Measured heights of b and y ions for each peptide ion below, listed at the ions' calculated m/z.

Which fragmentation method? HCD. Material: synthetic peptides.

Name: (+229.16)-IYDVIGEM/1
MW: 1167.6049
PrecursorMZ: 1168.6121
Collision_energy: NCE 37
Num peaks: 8
279.101 2 y2
343.254 16 b1
506.318 7 b2
621.345 100 b3
720.413 19 b4
833.497 5 b5
890.518 3 b6
1019.561 2 b7

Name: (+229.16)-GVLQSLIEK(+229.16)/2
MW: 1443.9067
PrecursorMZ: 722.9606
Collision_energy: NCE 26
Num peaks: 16
287.192 16 b1
376.276 80 y1
386.260 66 b2
499.344 61 b3
505.318 58 y2
618.402 47 y3
627.403 58 b4
714.435 100 b5
731.486 25 y4
818.518 61 y5
827.519 49 b6
940.603 43 b7
946.577 40 y6
1059.661 52 y7
1069.646 54 b8
1158.729 8 y8

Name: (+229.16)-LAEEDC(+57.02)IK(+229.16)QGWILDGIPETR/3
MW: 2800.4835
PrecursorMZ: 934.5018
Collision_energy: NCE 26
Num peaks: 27
175.119 8 y1
276.167 41 y2
343.254 10 b1
414.291 4 b2
502.262 24 y4
543.334 7 b3
672.377 97 b4
709.392 18 b8++
773.421 20 b9++
787.404 34 b5
801.932 13 b10++
871.494 8 y13++
894.971 21 b11++
900.479 13 y8
951.513 20 b12++
1008.055 47 b13++
1013.563 6 y9
1065.569 100 b14++
1094.080 8 b15++
1130.086 6 y17++
1150.622 27 b16++
1194.607 3 y18++
1199.642 4 y10
1230.125 5 y19++
1256.663 5 y11
1263.669 16 b18++
1314.193 3 b19++

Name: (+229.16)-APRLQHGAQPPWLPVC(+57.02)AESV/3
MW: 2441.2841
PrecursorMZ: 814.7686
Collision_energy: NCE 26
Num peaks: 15
205.118 3 y2
530.814 3 b8++
565.229 4 y5
594.844 29 b9++
643.370 3 b10++
691.896 2 b11++
761.350 17 y7
784.936 29 b12++
841.478 100 b13++
874.434 4 y8
939.539 14 b15++
1019.554 2 b16++
1055.073 2 b17++
1119.594 3 b18++
1254.619 3 y11

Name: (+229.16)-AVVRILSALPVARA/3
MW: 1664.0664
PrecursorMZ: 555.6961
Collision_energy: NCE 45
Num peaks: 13
246.156 18 y2
301.207 38 b1
328.226 56 b4++
400.276 79 b2
484.826 27 b7++
499.344 35 b3
513.314 75 y5
520.345 81 b8++
576.887 100 b9++
626.398 40 y6
784.468 44 y8
897.552 21 y9
1010.636 23 y10

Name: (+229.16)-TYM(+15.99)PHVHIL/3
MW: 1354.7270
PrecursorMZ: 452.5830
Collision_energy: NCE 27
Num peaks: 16
132.102 7 y1
245.186 8 y2
331.218 1 b1
358.216 3 y6++
382.245 3 y3
438.218 11 b5++
481.313 2 y4
487.752 16 b6++
494.281 11 b2
556.281 100 b7++
612.823 10 b8++
618.372 1 y5
641.317 4 b3
715.425 4 y6
875.428 1 b5
974.497 4 b6

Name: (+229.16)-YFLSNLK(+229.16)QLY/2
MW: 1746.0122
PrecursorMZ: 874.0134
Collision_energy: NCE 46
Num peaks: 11
182.081 4 y1
393.234 100 b1
540.302 80 b2
653.386 38 b3
662.905 6 b7++
740.418 32 b4
780.482 11 y4
854.461 44 b5
893.566 5 y5
967.545 16 b6
1094.641 4 y7

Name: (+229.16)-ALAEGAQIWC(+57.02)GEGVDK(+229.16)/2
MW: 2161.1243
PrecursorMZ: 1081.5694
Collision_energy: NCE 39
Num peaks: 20
301.207 66 b1
376.276 100 y1
414.291 63 b2
485.328 47 b3
491.303 28 y2
590.371 6 y3
614.371 47 b4
647.393 34 y4
671.393 40 b5
742.430 37 b6
776.435 6 y5
833.457 29 y6
870.488 73 b7
983.572 29 b8
993.487 28 y7
1169.652 7 b9
1179.567 27 y8
1292.651 10 y9
1515.746 4 b12
1548.768 4 y12

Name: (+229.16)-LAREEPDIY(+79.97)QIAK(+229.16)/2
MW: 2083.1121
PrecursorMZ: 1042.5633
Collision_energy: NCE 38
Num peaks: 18
343.254 26 b1
376.276 88 y1
414.291 16 b2
447.313 68 y2
520.782 15 b7++
560.397 18 y3
570.393 17 b3
688.456 12 y4
698.839 7 b9++
699.435 17 b4
762.868 18 b10++
819.411 9 b11++
828.478 64 b5
835.921 7 y11++
931.485 11 y5
1040.557 100 b7
1044.569 31 y6
1256.649 29 y8